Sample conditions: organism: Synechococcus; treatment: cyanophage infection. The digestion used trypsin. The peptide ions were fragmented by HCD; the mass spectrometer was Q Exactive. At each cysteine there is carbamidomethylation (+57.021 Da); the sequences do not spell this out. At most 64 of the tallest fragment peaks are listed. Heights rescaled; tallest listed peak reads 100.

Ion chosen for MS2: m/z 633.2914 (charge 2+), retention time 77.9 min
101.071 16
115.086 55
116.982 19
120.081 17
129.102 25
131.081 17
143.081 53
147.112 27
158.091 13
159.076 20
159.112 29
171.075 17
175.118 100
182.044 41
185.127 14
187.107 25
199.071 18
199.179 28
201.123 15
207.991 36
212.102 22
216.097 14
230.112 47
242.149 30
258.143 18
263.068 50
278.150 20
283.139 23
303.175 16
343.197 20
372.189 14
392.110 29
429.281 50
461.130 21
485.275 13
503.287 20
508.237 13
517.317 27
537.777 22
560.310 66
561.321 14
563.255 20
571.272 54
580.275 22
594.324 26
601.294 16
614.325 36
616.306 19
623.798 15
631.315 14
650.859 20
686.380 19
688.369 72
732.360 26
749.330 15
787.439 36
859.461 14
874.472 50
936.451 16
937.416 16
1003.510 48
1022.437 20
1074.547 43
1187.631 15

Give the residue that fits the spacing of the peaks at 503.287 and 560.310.
The gap is 57.023, which matches glycine (G), residue mass 57.021.

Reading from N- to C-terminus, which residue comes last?
It is arginine (R).

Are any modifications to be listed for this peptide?
Yes. Modification entry: oxidation on M2.

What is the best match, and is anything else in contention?
DM[Oxidation]ESVQGSIQR
How sure: 99%

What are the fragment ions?
imm. Q (101.071), y1-NH3 (158.091), y1 (175.118), b2-CH4SO (199.071), GSI internal (258.143), b2 (263.068), y2 (303.175), SVQG internal (372.189), b3 (392.110), b4-H2O (461.130), y4-H2O (485.275), y4 (503.287), y5 (560.310), precursor-CH4SO++ (601.294), y6 (688.369), y7 (787.439), y8 (874.472), y9 (1003.510)

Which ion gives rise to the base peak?
m/z 175.118 is y1: the last residue (R), charge 1+.

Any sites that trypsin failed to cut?
Missed sites: 0.

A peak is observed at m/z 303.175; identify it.
For m/z 303.175, the assignment is y2: the last 2 residues (QR), charge 1+.